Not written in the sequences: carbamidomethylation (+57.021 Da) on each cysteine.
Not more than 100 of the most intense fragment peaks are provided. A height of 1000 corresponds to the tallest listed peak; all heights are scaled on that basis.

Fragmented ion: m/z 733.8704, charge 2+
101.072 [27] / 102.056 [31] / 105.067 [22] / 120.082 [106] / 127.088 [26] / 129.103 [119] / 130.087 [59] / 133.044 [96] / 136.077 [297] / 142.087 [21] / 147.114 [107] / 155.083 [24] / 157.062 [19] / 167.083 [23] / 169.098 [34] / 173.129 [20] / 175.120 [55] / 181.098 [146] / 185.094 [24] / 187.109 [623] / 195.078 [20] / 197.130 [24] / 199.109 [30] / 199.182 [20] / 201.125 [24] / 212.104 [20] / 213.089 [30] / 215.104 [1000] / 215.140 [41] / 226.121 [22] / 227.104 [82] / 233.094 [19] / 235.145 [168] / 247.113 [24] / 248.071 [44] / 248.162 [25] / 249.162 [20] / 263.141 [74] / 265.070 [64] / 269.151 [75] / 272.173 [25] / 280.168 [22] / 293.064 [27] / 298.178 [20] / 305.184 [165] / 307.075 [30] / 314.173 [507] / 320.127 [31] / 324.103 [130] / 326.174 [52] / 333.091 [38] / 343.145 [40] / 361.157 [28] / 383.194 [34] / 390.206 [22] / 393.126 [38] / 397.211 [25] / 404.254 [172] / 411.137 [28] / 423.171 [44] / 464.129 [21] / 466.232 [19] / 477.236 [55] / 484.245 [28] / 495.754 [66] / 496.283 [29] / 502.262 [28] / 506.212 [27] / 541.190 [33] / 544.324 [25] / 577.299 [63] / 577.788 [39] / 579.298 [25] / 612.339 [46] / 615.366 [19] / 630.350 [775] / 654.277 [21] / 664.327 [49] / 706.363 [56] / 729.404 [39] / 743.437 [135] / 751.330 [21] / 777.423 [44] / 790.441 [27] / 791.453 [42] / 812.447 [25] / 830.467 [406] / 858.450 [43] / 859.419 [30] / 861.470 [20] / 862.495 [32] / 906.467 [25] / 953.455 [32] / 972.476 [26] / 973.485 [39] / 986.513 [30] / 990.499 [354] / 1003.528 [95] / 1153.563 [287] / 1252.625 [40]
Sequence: DVVYCSLPEVGTK (99%)
Mods: only the fixed ones; Cleavages seen: 10 of 12; From protein: Glycine cleavage system H protein, mitochondrial (GCSH, P23434); Location: 81-93
Peak identities: 102.056 [immonium E] | 129.103 [y1-H2O] | 130.087 [y1-NH3] | 133.044 [immonium C(cam)] | 136.077 [immonium Y] | 147.114 [y1] | 173.129 [SL-CO internal] | 187.109 [a2] | 199.109 [PE-CO internal] | 201.125 [SL internal] | 215.104 [b2] | 227.104 [PE internal] | 235.145 [VY-CO internal] | 248.071 [CS internal] | 248.162 [y2] | 263.141 [VY internal] | 280.168 [SLP-H2O internal] | 298.178 [SLP internal] | 305.184 [y3] | 314.173 [b3] | 324.103 [YC internal] | 326.174 [PEV internal] | 343.145 [CSL-H2O internal] | 361.157 [CSL internal] | 383.194 [PEVG internal] | 393.126 [YCS-H2O internal] | 404.254 [y4] | 411.137 [YCS internal] | 423.171 [VYC internal] | 477.236 [b4] | 484.245 [PEVGT internal] | 495.754 [y9++] | 612.339 [y6-H2O] | 630.350 [y6] | 743.437 [y7] | 830.467 [y8] | 990.499 [y9] | 1153.563 [y10] | 1252.625 [y11]

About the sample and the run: The sample comes from Homo sapiens. The sample: method: Q Exactive, LC-MS/MS. Fragmentation type: HCD.